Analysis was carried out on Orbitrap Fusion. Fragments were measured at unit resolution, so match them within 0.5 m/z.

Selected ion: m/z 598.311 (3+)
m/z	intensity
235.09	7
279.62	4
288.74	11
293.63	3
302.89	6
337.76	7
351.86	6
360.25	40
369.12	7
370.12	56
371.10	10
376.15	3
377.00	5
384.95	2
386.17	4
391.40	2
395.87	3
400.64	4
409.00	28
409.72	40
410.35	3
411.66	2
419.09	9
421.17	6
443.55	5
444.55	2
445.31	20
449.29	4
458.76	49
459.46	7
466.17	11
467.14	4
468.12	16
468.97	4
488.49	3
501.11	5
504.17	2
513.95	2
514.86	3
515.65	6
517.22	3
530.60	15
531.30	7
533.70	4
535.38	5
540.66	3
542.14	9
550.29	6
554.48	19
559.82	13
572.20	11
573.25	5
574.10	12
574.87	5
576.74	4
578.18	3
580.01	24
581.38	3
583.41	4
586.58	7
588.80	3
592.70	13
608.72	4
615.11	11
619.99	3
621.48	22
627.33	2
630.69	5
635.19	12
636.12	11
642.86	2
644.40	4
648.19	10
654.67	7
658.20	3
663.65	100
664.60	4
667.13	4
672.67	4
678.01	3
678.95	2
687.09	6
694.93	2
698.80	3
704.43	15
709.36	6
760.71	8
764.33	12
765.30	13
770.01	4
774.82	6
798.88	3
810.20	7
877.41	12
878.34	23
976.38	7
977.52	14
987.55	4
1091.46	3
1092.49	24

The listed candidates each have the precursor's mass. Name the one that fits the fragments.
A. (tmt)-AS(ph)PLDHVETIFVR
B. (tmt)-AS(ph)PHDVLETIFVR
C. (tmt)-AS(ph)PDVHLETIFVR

Candidate B, (tmt)-AS(ph)PHDVLETIFVR. The number of matched b and y ions is 15 for A, 19 for B and 14 for C.

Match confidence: firm
Peak assignments:
360.25 b5-H3PO4 2+
370.12 b2-H3PO4
371.10 b2-H3PO4 13C
409.00 b5 2+
421.17 y3
458.76 b6 2+
466.17 b7-H3PO4 2+
468.12 b2
468.97 b2 13C
530.60 b8-H3PO4 2+
580.01 b8 2+
581.38 b9-H3PO4 2+
615.11 y10 2+
621.48 b9-H2O 2+
635.19 y5
663.65 y11 2+
760.71 b11 2+ or b12-H3PO4 2+
764.33 y6
877.41 y7
1091.46 y9